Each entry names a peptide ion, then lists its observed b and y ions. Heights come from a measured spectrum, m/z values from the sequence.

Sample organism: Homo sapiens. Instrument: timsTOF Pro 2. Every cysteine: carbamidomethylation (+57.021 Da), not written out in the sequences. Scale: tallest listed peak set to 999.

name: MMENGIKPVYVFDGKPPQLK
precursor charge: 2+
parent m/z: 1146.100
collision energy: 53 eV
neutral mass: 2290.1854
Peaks
392.131; 400 (b3)
485.308; 475 (y4)
582.361; 999 (y5)
676.279; 955 (b6)
767.477; 400 (y7)
1029.573; 331 (y9)
1128.641; 368 (y10)
1487.826; 262 (y13)

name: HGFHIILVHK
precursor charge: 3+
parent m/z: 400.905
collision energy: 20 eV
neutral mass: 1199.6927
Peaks
240.111; 880 (b4(2+))
284.172; 668 (y2)
296.653; 761 (b5(2+))
342.156; 979 (b3)
353.195; 999 (b6(2+))
383.240; 846 (y3)
479.215; 831 (b4)
496.324; 509 (y4)
527.801; 673 (b9(2+))
532.324; 648 (y9(2+))
592.299; 579 (b5)
609.408; 687 (y5)
705.383; 549 (b6)
722.492; 435 (y6)
818.467; 440 (b7)
917.536; 49 (b8)

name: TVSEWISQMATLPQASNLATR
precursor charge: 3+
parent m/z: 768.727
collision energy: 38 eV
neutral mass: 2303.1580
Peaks
276.167; 225 (y2)
417.198; 130 (b4)
460.288; 223 (y4)
479.259; 680 (y9(2+))
535.801; 260 (y10(2+))
574.331; 215 (y5)
586.325; 203 (y11(2+))
603.277; 219 (b5)
661.363; 317 (y6)
716.361; 144 (b6)
732.400; 203 (y7)
803.393; 158 (b7)
860.458; 177 (y8)
931.452; 138 (b8)
957.511; 999 (y9)
1062.492; 164 (b9)
1070.595; 118 (y10)
1133.530; 175 (b10)
1171.643; 197 (y11)
1242.680; 156 (y12)
1501.779; 108 (y14)

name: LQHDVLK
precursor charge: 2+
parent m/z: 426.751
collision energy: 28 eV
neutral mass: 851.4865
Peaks
260.197; 728 (y2)
359.265; 512 (y3)
474.292; 518 (y4)
494.236; 777 (b4)
593.304; 999 (b5)
611.351; 759 (y5)
706.388; 704 (b6)
739.410; 385 (y6)